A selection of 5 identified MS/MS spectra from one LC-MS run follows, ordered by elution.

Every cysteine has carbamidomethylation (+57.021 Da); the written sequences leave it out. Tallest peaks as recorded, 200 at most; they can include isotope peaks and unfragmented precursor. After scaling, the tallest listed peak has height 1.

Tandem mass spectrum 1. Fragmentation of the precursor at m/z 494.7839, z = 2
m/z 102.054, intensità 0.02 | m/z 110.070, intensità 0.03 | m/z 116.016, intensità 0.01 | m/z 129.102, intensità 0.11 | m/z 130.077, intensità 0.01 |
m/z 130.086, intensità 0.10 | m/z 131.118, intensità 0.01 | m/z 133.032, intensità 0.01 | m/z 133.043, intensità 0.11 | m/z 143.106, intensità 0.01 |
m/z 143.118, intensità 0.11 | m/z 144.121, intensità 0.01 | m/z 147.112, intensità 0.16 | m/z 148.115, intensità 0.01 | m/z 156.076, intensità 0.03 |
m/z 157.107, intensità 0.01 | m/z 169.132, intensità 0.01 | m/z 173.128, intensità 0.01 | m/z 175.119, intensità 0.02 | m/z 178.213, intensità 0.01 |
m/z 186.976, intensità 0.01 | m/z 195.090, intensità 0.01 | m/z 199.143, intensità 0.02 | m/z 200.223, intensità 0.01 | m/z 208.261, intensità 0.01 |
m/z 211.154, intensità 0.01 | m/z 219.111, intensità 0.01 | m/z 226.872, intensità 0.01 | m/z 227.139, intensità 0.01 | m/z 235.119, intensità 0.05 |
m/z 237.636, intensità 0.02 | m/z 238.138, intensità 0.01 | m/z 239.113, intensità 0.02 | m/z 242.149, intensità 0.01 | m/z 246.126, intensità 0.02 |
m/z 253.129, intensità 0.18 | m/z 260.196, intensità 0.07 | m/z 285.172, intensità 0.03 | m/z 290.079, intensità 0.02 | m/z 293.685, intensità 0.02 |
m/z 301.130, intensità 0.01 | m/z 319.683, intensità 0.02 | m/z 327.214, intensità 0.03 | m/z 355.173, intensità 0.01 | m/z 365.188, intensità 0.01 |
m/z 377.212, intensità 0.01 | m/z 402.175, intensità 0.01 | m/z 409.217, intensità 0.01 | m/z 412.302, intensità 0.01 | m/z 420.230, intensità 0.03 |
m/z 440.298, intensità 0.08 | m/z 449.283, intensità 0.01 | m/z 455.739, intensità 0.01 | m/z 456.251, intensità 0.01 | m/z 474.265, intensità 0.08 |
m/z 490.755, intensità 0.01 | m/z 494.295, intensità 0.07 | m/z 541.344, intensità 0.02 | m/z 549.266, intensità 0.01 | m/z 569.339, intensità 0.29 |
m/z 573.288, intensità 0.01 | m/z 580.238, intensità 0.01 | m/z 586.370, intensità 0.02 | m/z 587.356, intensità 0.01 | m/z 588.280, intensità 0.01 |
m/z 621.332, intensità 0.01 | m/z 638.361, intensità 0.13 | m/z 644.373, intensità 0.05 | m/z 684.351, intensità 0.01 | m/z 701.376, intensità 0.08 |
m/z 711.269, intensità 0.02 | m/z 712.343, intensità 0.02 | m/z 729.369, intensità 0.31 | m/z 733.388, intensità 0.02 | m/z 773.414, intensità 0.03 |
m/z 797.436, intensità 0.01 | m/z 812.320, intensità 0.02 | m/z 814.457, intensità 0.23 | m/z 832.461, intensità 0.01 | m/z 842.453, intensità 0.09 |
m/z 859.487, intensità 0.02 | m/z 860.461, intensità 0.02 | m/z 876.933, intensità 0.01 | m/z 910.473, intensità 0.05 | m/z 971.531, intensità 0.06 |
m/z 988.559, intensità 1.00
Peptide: RVALECIK
ID confidence: secure, 99%
Molecular formula: C42H77N13O12S
Calculated monoisotopic mass: 987.5535 Da
Error: -0.3 ppm
Intensity explained: 66%
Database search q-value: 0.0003
Residues whose order the peaks leave open: none
Marked peaks:
147.112	y1+
260.196	y2+
420.230	y3+
549.266	y4+
733.388	y6+
832.461	y7+
327.214	b3+
440.298	b4+
569.339	b5+
285.172	b5++
729.369	b6+
365.188	b6++
842.453	b7+
129.102	y1-H2O+
130.086	y1-NH3+
712.343	b6-NH3+
412.302	a4+
541.344	a5+
701.376	a6+
814.457	a7+
988.559	precursor+
102.054	Imm-E
133.043	Imm-C(cam)
148.115	y1+ isotope

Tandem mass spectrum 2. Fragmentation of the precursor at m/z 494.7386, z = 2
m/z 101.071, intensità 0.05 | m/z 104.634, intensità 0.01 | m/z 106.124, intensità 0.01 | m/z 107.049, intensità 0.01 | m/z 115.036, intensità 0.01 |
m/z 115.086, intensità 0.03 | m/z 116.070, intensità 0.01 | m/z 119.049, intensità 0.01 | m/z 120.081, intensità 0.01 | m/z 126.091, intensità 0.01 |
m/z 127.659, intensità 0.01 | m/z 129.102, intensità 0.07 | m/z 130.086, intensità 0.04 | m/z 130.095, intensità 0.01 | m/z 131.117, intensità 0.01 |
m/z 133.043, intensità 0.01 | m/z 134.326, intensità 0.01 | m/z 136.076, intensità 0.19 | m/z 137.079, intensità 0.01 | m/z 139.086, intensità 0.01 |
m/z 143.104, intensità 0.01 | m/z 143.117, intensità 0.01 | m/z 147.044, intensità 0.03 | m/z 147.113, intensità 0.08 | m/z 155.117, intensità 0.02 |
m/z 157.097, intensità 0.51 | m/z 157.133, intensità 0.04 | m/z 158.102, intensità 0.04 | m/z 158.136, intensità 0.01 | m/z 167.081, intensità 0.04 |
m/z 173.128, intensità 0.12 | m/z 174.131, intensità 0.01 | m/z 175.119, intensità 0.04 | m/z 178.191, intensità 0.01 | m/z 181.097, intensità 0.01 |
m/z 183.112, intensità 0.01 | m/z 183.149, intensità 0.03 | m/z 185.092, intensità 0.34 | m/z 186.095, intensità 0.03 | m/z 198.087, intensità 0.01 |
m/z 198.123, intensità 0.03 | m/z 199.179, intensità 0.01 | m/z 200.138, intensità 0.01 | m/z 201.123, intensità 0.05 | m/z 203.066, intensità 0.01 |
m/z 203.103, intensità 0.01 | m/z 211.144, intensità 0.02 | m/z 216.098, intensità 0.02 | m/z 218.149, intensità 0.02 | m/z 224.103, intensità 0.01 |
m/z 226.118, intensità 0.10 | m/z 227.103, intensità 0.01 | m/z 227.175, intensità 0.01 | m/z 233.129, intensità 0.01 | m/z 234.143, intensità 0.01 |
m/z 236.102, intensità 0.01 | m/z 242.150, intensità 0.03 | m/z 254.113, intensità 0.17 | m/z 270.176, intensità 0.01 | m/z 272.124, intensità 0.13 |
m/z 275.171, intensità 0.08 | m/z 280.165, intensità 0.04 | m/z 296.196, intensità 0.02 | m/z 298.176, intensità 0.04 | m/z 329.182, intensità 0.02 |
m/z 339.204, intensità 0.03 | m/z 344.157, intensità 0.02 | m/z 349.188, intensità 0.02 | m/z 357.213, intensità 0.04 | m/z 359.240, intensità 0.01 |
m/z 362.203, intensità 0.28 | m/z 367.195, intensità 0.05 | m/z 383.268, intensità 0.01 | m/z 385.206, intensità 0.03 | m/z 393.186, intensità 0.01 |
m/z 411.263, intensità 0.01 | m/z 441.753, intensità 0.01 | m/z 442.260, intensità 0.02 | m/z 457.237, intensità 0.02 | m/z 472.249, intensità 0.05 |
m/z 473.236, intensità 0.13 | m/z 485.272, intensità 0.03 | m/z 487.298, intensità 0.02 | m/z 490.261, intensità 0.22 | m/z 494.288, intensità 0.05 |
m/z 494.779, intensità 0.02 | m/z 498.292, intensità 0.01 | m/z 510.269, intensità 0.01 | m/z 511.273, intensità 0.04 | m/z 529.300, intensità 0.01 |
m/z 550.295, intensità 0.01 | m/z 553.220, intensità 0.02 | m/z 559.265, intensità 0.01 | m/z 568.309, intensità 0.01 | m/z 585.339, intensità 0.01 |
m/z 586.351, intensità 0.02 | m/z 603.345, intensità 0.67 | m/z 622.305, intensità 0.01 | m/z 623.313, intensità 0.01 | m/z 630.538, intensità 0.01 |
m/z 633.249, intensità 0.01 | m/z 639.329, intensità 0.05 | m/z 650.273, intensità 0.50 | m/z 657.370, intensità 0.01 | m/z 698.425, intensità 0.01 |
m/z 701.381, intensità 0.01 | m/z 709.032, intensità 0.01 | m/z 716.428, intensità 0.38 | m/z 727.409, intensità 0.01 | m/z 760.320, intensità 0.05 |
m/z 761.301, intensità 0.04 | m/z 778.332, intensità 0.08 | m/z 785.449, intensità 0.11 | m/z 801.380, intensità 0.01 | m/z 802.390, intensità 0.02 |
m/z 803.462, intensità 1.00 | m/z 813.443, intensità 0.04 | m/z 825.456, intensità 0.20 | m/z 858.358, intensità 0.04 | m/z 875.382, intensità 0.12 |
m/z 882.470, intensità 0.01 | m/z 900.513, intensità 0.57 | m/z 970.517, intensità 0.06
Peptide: LPQPCSMR
ID confidence: probable, 90%
Molecular formula: C40H69N13O12S2
Calculated monoisotopic mass: 987.4630 Da
Error: -0.4 ppm
Intensity explained: 13%
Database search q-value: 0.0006
Residues whose order the peaks leave open: S6-M7
Marked peaks:
175.119	y1+
393.186	y3+
553.220	y4+
650.273	y5+
778.332	y6+
875.382	y7+
211.144	b2+
339.204	b3+
633.249	y5-NH3+
760.320	y6-H2O+
761.301	y6-NH3+
858.358	y7-NH3+
183.149	a2+
101.071	Imm-Q
133.043	Imm-C(cam)
Another precursor seems to contribute: SPSLLQSGAK, charge 2, m/z 494.28; its peaks: y1+ 147.113, b2+ 185.092, y2+ 218.149, b3+ 272.124, y3+ 275.171, y4+ 362.203, b4+ 385.206, y5+ 490.261, b5+ 498.292, y6+ 603.345, y7+ 716.428, y8+ 803.462, y9+ 900.513

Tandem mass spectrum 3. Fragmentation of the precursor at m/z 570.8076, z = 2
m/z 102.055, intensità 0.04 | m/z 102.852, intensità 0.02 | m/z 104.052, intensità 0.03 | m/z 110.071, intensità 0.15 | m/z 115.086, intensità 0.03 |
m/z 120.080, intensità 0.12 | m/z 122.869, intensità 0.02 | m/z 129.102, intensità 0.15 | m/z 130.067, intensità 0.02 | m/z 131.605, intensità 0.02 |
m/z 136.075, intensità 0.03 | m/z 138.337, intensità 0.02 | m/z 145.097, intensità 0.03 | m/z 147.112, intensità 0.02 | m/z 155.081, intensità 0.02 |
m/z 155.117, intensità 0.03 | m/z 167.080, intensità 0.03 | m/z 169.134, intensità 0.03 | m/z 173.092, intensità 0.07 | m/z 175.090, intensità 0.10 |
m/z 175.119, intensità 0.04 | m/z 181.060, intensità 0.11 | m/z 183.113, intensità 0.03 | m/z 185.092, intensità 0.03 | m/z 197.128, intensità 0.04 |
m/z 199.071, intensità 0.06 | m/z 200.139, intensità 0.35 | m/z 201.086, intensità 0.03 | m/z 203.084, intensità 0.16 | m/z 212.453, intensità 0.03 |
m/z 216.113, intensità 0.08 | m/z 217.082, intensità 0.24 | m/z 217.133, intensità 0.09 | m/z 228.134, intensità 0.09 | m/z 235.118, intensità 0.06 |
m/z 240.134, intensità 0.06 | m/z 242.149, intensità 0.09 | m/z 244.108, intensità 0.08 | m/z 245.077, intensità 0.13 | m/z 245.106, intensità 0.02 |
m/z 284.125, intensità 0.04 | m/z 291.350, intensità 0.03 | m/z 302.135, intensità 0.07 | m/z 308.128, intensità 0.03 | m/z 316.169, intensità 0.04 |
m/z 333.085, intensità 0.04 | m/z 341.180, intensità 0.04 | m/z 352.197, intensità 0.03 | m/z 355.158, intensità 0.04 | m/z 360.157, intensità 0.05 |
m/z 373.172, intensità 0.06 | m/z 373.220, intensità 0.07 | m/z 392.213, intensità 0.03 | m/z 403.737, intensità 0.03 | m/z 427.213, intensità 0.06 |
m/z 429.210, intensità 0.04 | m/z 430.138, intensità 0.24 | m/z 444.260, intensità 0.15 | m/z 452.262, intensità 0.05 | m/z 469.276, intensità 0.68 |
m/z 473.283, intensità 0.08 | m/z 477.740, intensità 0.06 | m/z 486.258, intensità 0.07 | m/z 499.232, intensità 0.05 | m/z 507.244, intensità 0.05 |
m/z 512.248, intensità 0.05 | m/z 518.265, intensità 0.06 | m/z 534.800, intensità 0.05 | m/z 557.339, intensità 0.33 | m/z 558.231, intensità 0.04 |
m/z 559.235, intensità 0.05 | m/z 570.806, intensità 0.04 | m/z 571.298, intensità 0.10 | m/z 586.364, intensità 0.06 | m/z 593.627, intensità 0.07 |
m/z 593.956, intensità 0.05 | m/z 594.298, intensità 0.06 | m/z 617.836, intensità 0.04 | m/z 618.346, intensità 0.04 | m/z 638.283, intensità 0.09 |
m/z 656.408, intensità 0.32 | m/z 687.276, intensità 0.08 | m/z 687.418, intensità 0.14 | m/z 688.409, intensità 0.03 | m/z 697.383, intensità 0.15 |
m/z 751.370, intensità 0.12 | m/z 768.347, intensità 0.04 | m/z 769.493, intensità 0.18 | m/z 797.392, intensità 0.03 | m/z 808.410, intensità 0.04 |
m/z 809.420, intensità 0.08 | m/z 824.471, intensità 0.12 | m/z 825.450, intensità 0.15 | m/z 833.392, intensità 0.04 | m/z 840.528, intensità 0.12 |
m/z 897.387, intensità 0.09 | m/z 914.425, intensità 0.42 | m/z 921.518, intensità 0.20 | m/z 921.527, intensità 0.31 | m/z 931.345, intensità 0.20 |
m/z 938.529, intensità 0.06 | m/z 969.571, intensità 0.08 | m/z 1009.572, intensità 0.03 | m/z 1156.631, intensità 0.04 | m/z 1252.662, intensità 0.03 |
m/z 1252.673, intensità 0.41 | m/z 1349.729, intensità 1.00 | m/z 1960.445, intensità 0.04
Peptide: MALQLDPPQK
ID confidence: secure, 99%
Molecular formula: C50H85N13O15S
Calculated monoisotopic mass: 1139.6009 Da
Error: -0.2 ppm
Intensity explained: 19%
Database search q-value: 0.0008
Residues whose order the peaks leave open: L5-D6, P7-Q9
Marked peaks:
147.112	y1+
469.276	y4+
697.383	y6+
825.450	y7+
938.529	y8+
1009.572	y9+
203.084	b2+
316.169	b3+
129.102	y1-H2O+
808.410	y7-NH3+
921.518	y8-NH3+
751.370	b7-H2O+
175.090	a2+
570.806	precursor++
104.052	Imm-M

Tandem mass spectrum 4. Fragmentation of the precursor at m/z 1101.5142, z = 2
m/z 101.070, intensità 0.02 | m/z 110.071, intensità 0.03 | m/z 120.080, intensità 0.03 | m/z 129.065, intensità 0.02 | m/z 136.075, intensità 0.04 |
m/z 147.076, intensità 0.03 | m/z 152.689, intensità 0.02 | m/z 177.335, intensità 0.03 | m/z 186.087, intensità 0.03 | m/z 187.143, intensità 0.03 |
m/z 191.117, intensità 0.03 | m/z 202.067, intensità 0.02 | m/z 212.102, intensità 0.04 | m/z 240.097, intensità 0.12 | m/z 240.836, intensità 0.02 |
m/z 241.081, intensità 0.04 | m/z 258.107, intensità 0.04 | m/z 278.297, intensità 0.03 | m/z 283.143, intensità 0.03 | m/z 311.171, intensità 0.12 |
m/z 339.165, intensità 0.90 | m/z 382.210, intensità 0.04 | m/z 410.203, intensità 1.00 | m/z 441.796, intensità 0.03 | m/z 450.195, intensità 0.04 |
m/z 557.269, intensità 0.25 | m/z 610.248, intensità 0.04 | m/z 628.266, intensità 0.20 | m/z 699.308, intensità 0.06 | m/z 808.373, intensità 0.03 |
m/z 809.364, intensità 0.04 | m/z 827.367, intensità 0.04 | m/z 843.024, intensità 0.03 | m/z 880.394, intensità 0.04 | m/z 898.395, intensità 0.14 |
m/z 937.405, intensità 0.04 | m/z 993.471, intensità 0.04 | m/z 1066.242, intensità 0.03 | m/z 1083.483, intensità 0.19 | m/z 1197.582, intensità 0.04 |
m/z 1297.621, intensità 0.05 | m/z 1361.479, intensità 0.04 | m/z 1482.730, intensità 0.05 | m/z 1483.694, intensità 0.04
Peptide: [Gln->pyro-Glu]-QQVAFYGQTLGQAQAHSQEQ
ID confidence: secure, 99%
Molecular formula: C95H140N28O33
Calculated monoisotopic mass: 2201.0138 Da
Error: +0.0 ppm
Intensity explained: 83%
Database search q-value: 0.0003
Residues whose order the peaks leave open: Q1-Q2, Y6-Q8, T9-L10, G11-Q12, H16-E19
Marked peaks:
147.076	y1+
628.266	y5+
699.308	y6+
827.367	y7+
898.395	y8+
1083.483	y10+
1297.621	y12+
240.097	b2+
339.165	b3+
410.203	b4+
557.269	b5+
129.065	y1-H2O+
258.107	y2-H2O+
880.394	y8-H2O+
212.102	a2+
311.171	a3+
382.210	a4+
186.087	int. GQ
450.195	int. YGQT
101.070	Imm-Q
110.071	Imm-H
120.080	Imm-F
136.075	Imm-Y

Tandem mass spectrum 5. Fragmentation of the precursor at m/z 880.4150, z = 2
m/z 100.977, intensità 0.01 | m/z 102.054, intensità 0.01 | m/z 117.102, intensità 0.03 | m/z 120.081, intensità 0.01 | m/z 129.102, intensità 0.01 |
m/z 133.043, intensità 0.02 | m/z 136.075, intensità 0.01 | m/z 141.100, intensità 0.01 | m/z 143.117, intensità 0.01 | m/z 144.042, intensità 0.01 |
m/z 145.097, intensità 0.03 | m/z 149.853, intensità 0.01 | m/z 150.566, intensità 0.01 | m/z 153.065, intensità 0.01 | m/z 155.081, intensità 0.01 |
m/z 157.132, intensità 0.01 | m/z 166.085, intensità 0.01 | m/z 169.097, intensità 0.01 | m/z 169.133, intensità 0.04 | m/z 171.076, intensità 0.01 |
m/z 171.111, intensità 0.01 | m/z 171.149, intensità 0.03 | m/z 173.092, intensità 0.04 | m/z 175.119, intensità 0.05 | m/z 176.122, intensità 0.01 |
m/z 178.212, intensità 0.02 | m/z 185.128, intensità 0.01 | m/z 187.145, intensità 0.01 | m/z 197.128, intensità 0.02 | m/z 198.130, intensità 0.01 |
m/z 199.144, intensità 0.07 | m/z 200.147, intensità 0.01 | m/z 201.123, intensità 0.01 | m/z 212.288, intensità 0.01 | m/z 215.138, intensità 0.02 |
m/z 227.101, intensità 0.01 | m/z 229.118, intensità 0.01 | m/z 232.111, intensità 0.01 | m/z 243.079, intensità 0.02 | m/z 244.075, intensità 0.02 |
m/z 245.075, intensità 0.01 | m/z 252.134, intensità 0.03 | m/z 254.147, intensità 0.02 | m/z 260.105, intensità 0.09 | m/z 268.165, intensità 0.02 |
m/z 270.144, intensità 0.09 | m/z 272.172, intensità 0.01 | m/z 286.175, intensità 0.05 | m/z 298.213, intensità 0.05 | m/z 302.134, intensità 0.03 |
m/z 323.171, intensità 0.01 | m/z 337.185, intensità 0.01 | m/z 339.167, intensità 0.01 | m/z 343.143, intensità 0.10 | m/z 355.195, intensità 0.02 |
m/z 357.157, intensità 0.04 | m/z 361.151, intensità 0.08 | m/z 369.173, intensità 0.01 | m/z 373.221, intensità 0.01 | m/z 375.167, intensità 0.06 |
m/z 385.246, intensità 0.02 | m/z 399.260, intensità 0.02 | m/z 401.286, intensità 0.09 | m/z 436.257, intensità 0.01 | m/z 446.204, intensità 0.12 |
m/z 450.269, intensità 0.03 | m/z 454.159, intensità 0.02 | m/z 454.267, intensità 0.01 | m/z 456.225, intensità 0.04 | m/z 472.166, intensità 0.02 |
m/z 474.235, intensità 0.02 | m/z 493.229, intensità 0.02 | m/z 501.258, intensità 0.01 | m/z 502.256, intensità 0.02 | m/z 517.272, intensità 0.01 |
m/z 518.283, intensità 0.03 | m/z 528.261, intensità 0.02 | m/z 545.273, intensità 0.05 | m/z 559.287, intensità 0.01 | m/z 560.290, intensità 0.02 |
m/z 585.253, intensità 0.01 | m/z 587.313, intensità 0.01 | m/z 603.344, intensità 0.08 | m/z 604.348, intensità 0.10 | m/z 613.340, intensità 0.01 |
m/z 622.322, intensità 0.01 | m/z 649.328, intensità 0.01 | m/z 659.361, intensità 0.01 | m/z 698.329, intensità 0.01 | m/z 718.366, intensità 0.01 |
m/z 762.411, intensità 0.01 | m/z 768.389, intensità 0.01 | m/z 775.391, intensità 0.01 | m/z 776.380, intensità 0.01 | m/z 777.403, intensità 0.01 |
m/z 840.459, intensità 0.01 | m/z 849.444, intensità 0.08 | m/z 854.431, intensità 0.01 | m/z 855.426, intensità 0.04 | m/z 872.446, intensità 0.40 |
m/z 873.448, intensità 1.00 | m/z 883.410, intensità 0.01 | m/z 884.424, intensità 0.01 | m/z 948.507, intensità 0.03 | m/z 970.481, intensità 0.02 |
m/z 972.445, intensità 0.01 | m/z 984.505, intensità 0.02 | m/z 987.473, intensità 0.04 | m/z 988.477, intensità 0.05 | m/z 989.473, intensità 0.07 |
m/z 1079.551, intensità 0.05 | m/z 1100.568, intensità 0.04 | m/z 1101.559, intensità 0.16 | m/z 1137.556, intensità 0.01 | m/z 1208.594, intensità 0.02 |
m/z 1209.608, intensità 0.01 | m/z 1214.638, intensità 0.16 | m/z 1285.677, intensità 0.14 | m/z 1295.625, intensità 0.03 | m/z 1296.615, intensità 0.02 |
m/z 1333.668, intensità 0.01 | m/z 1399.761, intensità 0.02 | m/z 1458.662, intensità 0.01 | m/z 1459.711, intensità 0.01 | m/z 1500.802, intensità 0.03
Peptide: TAEYSEMVSLFETPR
ID confidence: probable, 90%
Molecular formula: C77H118N18O27S
Calculated monoisotopic mass: 1758.8135 Da
Error: +1.1 ppm
Intensity explained: 10%
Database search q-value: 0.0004
Residues whose order the peaks leave open: T1-A2
Marked peaks:
175.119	y1+
272.172	y2+
373.221	y3+
502.256	y4+
649.328	y5+
762.411	y6+
849.444	y7+
948.507	y8+
1079.551	y9+
1208.594	y10+
1295.625	y11+
173.092	b2+
302.134	b3+
155.081	b2-H2O+
145.097	a2+
102.054	Imm-E
120.081	Imm-F
136.075	Imm-Y
176.122	y1+ isotope

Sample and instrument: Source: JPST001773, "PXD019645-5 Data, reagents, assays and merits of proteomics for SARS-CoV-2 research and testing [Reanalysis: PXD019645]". Cell lysate digested and fractionated offline (about 48 fractions); fractions analysed by LC-MS/MS on an Orbitrap Fusion Lumos, processed with MaxQuant. The protease here was trypsin. The mass spectrometer was Orbitrap Fusion Lumos.